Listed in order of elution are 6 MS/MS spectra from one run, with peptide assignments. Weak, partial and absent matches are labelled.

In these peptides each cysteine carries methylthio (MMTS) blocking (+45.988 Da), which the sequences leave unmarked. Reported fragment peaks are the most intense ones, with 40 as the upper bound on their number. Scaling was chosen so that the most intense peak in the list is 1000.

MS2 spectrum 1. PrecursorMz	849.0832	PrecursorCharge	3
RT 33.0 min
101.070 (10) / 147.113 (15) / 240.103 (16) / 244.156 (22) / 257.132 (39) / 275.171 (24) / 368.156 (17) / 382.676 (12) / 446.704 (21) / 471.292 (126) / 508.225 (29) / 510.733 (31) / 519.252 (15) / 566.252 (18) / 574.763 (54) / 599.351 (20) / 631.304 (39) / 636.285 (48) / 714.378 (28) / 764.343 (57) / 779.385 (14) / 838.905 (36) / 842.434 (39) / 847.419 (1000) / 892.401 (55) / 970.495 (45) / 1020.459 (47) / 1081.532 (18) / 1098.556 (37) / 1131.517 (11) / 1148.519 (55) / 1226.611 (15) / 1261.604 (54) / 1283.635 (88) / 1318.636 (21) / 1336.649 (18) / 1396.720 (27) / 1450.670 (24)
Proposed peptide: HNQQQQQQQLGQQQQDQPVQK with an M+1 precursor
P(correct): 99%
Mods: none; Matched intensity: 45%; Measured neutral mass: 2544.228 Da (M+1 peak); Residues the ladder does not order: H1-Q4, P18-V19
Assigned peaks:
101.070 → immonium Q
147.113 → y1
275.171 → y2
382.676 → b6^2+
446.704 → b7^2+
471.292 → y4
508.225 → b4
510.733 → b8^2+
566.252 → b9-17^2+
574.763 → b9^2+
599.351 → y5
631.304 → b10^2+
636.285 → b5
714.378 → y6
764.343 → b6
842.434 → y7
892.401 → b7
970.495 → y8
1020.459 → b8
1081.532 → y9-17
1098.556 → y9
1148.519 → b9
1226.611 → y10
1261.604 → b10
1283.635 → y11
1396.720 → y12

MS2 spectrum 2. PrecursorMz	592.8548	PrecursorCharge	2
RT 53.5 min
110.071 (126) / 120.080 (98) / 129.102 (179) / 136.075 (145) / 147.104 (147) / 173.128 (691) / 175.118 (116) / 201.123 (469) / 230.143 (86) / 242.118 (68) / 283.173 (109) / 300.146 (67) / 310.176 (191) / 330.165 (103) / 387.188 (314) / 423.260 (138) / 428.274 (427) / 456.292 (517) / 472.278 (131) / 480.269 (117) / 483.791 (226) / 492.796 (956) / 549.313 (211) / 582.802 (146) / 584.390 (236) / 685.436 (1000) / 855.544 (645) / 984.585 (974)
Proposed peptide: SIEGITKPAIR
P(correct): 99%
Mods: none; Precursor error: +2.2 ppm; Matched intensity: 77%; Measured neutral mass: 1183.695 Da; Residues the ladder does not order: S1-I2, P8-I10
Assigned peaks:
173.128 → a2
175.118 → y1
201.123 → b2
330.165 → b3
387.188 → b4
428.274 → y8^2+
456.292 → y4
483.791 → y9-18^2+
492.796 → y9^2+
584.390 → y5
685.436 → y6
855.544 → y8
984.585 → y9

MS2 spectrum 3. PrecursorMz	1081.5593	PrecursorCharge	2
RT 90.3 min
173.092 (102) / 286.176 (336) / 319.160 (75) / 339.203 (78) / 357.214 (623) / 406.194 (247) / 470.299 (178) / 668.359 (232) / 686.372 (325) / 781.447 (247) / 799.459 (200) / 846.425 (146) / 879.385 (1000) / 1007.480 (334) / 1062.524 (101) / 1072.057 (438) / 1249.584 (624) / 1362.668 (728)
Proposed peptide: TAIAIDTIINQKPNFDSGDK with an M+1 precursor
P(correct): 99%
Mods: none; Matched intensity: 98%; Measured neutral mass: 2161.104 Da (M+1 peak); Residues the ladder does not order: T1-A2, D6-T7, N10-Q11, P13-D16, G18-K20
Assigned peaks:
173.092 → b2
286.176 → b3
319.160 → y3
339.203 → b4-18
357.214 → b4
406.194 → y4
470.299 → b5
668.359 → b7-18
686.372 → b7
781.447 → b8-18
799.459 → b8
846.425 → y15^2+
879.385 → y8
1007.480 → y9
1072.057 → prec-18^2+
1249.584 → y11
1362.668 → y12

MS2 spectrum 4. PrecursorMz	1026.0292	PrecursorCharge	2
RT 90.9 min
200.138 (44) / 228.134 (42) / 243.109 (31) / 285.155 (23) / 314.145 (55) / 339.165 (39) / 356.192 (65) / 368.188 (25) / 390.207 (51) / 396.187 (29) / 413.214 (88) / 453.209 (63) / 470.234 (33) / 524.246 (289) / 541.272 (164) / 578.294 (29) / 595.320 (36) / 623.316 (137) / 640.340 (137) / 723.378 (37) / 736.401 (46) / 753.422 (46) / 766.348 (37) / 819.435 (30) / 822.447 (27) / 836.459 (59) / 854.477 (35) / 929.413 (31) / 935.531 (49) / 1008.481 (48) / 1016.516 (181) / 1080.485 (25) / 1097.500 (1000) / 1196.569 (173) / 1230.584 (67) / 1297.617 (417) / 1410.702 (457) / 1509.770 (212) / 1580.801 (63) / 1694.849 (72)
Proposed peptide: QVKN[+0.9840]AVITVPAYFNDSQR
P(correct): 45%
Not ruled out: QVKNAVITVPAYFNDSQR with an M+1 precursor 30%; Q[+0.9840]VKNAVITVPAYFNDSQR 15%
Deamidation and a 13C precursor both add about 1 Da.
Measured neutral mass: 2050.044 Da
Assigned peaks, assuming the first:
200.138 → a2
228.134 → b2
390.207 → y3
766.348 → y6
929.413 → y7
1097.500 → y9
1196.569 → y10
1297.617 → y11
1410.702 → y12
1509.770 → y13
1580.801 → y14

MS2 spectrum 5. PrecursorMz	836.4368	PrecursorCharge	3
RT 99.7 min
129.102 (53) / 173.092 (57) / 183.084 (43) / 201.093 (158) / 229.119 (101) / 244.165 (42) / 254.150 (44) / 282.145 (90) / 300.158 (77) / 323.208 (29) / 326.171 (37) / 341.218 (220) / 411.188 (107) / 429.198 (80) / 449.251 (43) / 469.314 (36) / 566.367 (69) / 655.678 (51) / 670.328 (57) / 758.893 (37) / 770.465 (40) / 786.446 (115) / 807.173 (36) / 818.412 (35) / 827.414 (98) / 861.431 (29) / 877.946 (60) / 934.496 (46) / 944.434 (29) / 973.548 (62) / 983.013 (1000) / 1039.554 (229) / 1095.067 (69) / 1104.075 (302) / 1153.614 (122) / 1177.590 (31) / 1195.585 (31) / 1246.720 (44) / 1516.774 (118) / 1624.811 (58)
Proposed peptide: EAVELPLTHPEIYEDMGIKPPK with an M+1 precursor
P(correct): 99%
Mods: none; Matched intensity: 78%; Measured neutral mass: 2506.289 Da (M+1 peak); Residues the ladder does not order: E1-A2, P10-I12, Y13-D15, M16-I18, P21-K22
Assigned peaks:
129.102 → y1-18
173.092 → a2
229.119 → internal VE
244.165 → y2
282.145 → b3-18
300.158 → b3
323.208 → y3-18
341.218 → y3
411.188 → b4-18
429.198 → b4
449.251 → internal PLTH
469.314 → y4
758.893 → y13^2+
770.465 → y7
818.412 → y14-18^2+
827.414 → y14^2+
877.946 → y15^2+
934.496 → y16^2+
983.013 → y17^2+
1039.554 → y18^2+
1095.067 → y19-18^2+
1104.075 → y19^2+
1153.614 → y20^2+
1177.590 → y10
1516.774 → y13

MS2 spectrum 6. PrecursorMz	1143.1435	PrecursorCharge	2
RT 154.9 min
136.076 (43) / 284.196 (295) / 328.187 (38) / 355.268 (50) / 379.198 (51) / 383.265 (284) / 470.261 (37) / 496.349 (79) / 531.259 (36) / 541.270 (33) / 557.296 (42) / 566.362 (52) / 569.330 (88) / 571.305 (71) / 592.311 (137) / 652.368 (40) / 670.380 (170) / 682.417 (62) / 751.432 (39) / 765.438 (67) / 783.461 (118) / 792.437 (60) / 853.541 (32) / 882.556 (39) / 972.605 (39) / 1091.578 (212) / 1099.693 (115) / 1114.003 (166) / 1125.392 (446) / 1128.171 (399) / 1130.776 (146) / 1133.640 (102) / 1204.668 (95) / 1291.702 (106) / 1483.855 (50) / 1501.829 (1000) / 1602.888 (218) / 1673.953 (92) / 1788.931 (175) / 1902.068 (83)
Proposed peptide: GLIVIDATPLSLGIETVGGVMTK with an M+1 precursor
P(correct): 99%
Mods: none; Matched intensity: 59%; Measured neutral mass: 2284.272 Da (M+1 peak); Residues the ladder does not order: G1-I3, D6-A7, P9-L10, G13-E15, T16-V17, G18-V20, M21-K23
Assigned peaks:
284.196 → b3
328.187 → internal VID
355.268 → a4
379.198 → y3
383.265 → b4
496.349 → b5
592.311 → y6
682.417 → b7
751.432 → y15^2+
765.438 → b8-18
783.461 → b8
792.437 → y8
1091.578 → y11
1133.640 → prec-18^2+
1204.668 → y12
1291.702 → y13
1501.829 → y15
1602.888 → y16
1788.931 → y18

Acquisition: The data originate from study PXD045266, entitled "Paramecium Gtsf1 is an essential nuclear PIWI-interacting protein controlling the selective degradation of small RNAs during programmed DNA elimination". Sample origin: Paramecium triaurelia. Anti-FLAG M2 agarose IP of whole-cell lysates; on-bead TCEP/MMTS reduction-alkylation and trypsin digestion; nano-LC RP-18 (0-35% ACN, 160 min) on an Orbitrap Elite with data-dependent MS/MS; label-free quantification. Conditions of this sample: strain: 51; material: whole cells; time: about 1.5 h before onset of autogamy; extract: anti-FLAG immunoprecipitation. Digestion enzyme: trypsin. MS/MS acquired on LTQ Orbitrap Elite.